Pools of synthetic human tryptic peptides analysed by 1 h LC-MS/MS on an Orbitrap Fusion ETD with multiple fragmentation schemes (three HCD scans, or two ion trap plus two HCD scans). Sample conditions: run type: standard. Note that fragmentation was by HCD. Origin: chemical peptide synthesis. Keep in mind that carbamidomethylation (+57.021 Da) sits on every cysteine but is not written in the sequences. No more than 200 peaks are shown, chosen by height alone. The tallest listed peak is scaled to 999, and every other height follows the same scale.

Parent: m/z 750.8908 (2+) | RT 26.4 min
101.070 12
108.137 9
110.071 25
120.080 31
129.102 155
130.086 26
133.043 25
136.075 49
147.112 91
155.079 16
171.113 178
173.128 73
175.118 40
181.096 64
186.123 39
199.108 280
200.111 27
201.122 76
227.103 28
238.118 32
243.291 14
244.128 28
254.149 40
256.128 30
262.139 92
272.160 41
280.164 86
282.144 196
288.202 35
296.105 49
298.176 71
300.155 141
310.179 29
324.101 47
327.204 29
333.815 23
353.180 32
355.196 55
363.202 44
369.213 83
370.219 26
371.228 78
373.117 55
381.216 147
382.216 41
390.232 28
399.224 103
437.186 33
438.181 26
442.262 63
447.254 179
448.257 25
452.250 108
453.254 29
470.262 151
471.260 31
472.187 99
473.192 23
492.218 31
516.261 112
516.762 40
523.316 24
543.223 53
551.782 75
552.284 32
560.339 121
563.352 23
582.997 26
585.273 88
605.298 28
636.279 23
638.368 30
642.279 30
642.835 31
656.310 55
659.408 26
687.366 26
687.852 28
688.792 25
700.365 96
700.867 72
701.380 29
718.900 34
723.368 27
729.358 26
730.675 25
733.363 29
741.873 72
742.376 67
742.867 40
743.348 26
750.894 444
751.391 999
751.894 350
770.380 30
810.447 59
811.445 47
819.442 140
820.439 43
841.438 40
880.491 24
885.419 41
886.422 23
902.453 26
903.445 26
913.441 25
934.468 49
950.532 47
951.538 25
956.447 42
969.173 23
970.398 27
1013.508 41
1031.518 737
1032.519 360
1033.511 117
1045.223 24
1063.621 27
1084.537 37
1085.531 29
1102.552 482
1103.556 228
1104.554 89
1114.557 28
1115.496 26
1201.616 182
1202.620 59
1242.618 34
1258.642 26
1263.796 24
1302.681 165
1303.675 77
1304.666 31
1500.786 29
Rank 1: TPTVAPDCVIGKDK
Reliability: 0.99
Other contenders: none in contention
PTMs: only the fixed ones
Monoisotopic mass: 1499.7654 Da
Matched intensity: 66%
Precursor neutral mass: 1499.767 Da
Assigned peaks: 1031.518 [y9] | 1102.552 [y10] | 750.894 [prec++] | 1032.519 [y9 isotope] | 199.108 [b2] | 1103.556 [y10 isotope] | 282.144 [b3-H2O] | 1201.616 [y11] | 447.254 [y4] | 171.113 [a2] | 1302.681 [y12] | 129.102 [y1-H2O] | 470.262 [b5] | 381.216 [b4-H2O] | 300.155 [b3] | 819.442 [y7] | 560.339 [y5] | 516.261 [y9++] | 452.250 [b5-H2O] | 399.224 [b4] | 472.187 [int(PDCV)] | 700.365 [y13++] | 262.139 [y2] | 147.112 [y1] | 1104.554 [y10 2nd isotope] | 585.273 [int(PDCVI)] | 280.164 [int(PTV-H2O)] | 369.213 [int(PTVA)] | 371.228 [a4] | 1303.675 [y12 isotope] | 201.122 [int(TV)] | 551.782 [y10++] | 173.128 [int(TV-CO)] | 700.867 [y13++ isotope] | 741.873 [prec-H2O++] | 298.176 [int(PTV)] | 742.376 [prec-H2O++ isotope] | 181.096 [b2-H2O] | 442.262 [a5] | 1202.620 [y11 isotope] | 373.117 [int(PDC)] | 934.468 [y8] | 820.439 [y7 isotope] | 1013.508 [y9-H2O] | 272.160 [a3] | 382.216 [b4-H2O isotope] | 516.762 [y9++ isotope] | 186.123 [int(GK)] | 1084.537 [y10-H2O] | 552.284 [y10++ isotope] | 642.835 [y12-H2O++] | 1085.531 [y10-H2O isotope] | 453.254 [b5-H2O isotope] | 244.128 [y2-H2O] | 390.232 [y3] | 200.111 [b2 isotope] | 370.219 [int(PTVA) isotope] | 659.408 [y6] | 130.086 [y1-NH3] | 448.257 [y4 isotope] | 133.043 [immonium C(cam)] | 473.192 [int(PDCV) isotope]